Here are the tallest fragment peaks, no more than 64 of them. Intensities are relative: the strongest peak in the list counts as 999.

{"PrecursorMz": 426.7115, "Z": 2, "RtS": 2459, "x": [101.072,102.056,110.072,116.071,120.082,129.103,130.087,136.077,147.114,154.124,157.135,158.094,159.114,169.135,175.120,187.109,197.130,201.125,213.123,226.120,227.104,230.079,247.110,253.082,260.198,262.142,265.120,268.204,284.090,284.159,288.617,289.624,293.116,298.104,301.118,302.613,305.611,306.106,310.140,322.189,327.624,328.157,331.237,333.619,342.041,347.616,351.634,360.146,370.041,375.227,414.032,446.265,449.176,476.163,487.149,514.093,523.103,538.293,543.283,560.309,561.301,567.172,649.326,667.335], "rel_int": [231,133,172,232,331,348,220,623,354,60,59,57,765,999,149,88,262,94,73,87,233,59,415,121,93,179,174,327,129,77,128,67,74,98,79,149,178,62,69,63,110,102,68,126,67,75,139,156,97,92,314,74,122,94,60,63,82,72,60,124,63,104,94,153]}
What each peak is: 147.11: y1; 260.20: y2; 331.24: y3; 446.27: y4; 560.31: y5; 293.12: b2; 129.10: y1-H2O; 130.09: y1-NH3; 543.28: y5-NH3; 102.06: a1; 265.12: a2; 136.08: immonium Y
Leading candidate: EYNDALK - 99%
Formula: C37H57N9O14
Calculated mass: 851.4025 Da
Error: +7.0 ppm
Share of listed intensity explained: 22%
Neutral mass: 851.408 Da
Order not fixed by the main ion series: E1-Y2

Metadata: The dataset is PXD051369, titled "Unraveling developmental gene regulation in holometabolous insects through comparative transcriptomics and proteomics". Sample origin: Bombyx mori. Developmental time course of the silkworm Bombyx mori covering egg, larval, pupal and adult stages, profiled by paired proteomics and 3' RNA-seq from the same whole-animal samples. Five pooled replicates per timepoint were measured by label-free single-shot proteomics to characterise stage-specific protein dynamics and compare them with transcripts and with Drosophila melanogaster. Experimental condition: material: whole animal; time: egg, freshly laid (white); stage: egg. Cleavage enzyme: trypsin. Spectra from Orbitrap Exploris 480, fragmentation method HCD.